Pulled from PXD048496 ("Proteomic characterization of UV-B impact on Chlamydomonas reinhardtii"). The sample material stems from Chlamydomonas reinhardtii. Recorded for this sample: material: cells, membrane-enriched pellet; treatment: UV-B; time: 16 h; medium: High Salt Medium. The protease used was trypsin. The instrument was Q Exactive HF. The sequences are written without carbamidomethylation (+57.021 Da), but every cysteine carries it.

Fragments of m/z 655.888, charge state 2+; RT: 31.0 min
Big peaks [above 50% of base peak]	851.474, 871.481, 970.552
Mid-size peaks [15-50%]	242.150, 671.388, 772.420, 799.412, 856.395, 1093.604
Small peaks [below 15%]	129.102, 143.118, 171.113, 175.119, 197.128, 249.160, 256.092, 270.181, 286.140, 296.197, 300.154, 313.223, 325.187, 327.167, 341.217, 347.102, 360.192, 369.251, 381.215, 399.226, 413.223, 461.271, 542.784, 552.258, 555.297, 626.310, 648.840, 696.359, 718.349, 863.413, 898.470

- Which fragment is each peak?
  y4 = 461.271, y7 = 772.420, y8 = 871.481, y9 = 970.552, b2 = 171.113, b3 = 242.150, b4 = 341.217, y1-H2O = 129.102, a2 = 143.118, a4 = 313.223, int(VAV) = 270.181, int(PVQ) = 325.187, int(VAVV) = 369.251

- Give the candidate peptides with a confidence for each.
  AVAVVVDPVQSVK 99%

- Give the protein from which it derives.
  MPN domain-containing protein (CHLRE_01g011500v5, A0A2K3E5K0), residues 141 to 153.